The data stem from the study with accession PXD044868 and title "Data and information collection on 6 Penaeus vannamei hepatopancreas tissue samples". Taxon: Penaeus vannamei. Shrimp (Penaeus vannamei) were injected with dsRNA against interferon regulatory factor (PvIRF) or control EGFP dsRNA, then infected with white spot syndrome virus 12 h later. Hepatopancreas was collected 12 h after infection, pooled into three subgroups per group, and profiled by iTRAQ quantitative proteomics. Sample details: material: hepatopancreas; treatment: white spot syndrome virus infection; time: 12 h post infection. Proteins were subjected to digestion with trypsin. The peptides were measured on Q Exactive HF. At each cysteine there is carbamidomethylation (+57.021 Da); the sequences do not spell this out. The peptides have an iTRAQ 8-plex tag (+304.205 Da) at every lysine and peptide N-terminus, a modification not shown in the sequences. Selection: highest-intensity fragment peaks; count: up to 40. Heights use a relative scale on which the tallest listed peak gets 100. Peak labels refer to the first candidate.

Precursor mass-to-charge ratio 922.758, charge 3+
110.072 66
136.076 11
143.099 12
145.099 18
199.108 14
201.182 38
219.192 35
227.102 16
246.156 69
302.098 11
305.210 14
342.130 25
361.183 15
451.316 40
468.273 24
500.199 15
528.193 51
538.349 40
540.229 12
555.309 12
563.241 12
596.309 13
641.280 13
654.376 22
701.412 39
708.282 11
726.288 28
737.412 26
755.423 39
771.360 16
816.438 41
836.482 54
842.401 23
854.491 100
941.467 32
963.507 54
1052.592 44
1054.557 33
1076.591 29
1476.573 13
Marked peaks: y2 (246.156); H immonium (110.072); b7 (1054.557); b6 (941.467); b5 (842.401); b4 (771.360); y3 (361.183); cleaved tag (305.210); b8++ (596.309); y13 (1476.573); y5 (563.241); Y immonium (136.076); int DN(deam)A (302.098)
Top hit: GMYDAVIHVGDFAYNMDSDN(deam)AR
Match confidence: 0.90
Runners-up: none
Modified residues: deamidation on N20 | Share of listed intensity explained: 28% | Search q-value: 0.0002 | Measured neutral mass: 2765.252 Da | Stretches of unproven order: G1-D4, G10-D17, S18-D19, A21-R22